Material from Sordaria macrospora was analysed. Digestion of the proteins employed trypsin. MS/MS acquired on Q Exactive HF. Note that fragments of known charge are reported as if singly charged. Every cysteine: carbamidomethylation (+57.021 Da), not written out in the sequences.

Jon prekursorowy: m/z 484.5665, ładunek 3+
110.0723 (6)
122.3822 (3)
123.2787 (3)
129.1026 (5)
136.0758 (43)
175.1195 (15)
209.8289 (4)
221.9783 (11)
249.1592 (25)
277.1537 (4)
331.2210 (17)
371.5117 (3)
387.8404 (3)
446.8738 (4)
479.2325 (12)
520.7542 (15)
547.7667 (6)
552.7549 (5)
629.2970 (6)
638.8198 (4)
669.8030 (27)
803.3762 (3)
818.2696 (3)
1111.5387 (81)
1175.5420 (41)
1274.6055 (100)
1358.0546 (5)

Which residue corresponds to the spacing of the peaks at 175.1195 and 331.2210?
The observed gap, 156.1015, agrees with the residue mass of arginine (R), 156.1011.

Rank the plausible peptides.
IYAM[+15.9949]HWSTDRR [99%]

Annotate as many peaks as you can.
immonium H (110.0723), immonium Y (136.0758), y1 (175.1195), a2 (249.1592), b2 (277.1537), y2 (331.2210), y10 3+ (446.8738), y7 2+ (479.2325), y8-CH4SO 2+ (520.7542), y8 2+ (552.7549), y10 2+ (669.8030), y6-NH3 (803.3762), y9-CH4SO (1111.5387), y9 (1175.5420), y10-CH4SO (1274.6055)